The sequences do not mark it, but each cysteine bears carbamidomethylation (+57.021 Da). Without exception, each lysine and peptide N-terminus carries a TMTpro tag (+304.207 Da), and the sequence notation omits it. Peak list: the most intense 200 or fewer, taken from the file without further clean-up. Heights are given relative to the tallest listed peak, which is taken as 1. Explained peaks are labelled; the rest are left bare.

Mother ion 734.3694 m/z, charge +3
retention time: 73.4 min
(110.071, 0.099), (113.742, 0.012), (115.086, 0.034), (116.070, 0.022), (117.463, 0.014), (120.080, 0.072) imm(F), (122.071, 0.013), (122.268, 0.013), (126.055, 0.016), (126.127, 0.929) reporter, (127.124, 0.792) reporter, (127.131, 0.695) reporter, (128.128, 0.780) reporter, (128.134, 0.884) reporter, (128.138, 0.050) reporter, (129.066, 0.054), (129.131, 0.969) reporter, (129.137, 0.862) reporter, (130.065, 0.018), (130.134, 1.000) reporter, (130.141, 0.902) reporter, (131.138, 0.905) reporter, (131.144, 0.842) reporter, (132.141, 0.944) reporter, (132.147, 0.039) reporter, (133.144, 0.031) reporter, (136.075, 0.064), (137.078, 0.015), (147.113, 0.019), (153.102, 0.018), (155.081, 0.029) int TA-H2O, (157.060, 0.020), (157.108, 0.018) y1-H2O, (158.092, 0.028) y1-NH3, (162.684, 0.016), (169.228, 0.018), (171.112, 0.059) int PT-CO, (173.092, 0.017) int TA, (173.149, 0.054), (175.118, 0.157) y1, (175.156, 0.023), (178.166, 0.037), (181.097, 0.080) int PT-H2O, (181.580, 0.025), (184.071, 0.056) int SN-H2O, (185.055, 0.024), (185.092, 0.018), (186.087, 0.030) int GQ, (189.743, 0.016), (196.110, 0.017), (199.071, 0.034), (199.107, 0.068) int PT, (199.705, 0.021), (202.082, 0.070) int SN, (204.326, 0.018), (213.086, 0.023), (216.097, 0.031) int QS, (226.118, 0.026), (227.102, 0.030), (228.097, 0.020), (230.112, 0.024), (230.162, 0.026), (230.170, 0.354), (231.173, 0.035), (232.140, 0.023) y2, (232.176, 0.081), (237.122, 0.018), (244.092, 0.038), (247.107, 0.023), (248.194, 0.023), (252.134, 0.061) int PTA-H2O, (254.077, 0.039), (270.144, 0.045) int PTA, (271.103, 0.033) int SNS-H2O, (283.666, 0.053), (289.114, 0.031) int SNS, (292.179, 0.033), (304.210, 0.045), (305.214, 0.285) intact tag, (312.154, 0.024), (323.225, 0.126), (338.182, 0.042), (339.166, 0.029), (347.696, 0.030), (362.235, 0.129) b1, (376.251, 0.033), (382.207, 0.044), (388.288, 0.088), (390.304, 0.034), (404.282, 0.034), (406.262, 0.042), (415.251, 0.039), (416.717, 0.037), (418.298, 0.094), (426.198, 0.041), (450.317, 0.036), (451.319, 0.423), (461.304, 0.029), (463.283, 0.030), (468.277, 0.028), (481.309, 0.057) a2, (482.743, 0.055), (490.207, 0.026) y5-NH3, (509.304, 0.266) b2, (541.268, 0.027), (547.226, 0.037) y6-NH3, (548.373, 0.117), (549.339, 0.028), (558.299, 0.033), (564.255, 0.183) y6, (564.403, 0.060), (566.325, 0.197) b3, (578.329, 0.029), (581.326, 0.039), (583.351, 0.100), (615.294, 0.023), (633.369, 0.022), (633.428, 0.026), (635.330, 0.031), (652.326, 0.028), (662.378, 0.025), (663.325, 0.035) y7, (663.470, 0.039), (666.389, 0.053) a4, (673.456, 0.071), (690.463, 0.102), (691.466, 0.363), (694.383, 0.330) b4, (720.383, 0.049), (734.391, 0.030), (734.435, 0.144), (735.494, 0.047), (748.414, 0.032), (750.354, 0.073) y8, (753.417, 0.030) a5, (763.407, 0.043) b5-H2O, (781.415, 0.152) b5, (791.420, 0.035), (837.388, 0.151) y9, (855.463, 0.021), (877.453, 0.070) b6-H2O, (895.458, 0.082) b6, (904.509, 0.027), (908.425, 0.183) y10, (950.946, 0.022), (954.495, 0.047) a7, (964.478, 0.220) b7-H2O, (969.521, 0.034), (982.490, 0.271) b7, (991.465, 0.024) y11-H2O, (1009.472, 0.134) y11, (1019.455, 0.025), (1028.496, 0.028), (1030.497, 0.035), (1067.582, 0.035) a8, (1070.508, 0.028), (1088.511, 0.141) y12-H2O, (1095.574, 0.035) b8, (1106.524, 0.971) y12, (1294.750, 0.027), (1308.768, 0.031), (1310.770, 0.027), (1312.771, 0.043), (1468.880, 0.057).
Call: GFGQSNSLPTASSVGSGMGR [high, 99%]
Modifications: only the fixed ones
Elemental formula: C85[13C]7H150N26[15N]2O32S
Intensity explained: 76%
Bond coverage: 16 of 19
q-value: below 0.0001
Order not fixed by the main ion series: G15-M18

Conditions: Origin (species): Mus musculus. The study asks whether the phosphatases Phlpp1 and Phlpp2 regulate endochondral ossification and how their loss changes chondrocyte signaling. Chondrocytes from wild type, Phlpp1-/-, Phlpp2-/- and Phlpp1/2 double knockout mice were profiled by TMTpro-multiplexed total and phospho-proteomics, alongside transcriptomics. Conditions of this sample: material: chondrocytes; extract: total protein (unenriched); fraction: 06. Digestion of the proteins employed trypsin. The instrument was Orbitrap Fusion Lumos.